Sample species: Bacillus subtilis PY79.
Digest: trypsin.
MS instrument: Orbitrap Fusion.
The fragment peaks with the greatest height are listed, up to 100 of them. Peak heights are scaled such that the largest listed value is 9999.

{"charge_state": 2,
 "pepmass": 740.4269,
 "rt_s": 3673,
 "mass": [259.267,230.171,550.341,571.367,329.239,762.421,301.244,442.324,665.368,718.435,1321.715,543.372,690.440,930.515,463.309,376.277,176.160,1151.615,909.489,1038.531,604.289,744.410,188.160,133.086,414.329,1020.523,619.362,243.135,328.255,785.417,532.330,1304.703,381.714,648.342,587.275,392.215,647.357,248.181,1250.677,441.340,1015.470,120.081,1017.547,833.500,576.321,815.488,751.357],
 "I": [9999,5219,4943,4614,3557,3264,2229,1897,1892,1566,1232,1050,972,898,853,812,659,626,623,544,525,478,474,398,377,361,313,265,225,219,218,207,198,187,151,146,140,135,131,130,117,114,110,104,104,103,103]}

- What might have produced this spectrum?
  [TMT6plex]-VIEFPN[Deamidated]SSK[TMT6plex]
Assignment confidence: 99%
Other possibilities: none

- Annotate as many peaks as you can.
  immonium F 120.081, cleaved tag 230.171, int(IE) 243.135, a1 301.244, b1 329.239, y1 376.277, y5^2 381.714, a2 414.329, b2 442.324, y2 463.309, y3-H2O 532.330, a3 543.372, y3 550.341, b3 571.367, y4-H2O 647.357, y4-NH3 648.342, y4 665.368, a4 690.440, b4 718.435, y5-H2O 744.410, y5 762.421, b5 815.488, y6 909.489, b6 930.515, b7 1017.547, y7-H2O 1020.523, y7 1038.531, y8 1151.615

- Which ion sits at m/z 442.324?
  m/z: 442.324 | Ion: b2 | Description: the first 2 residues (VI), charge 1+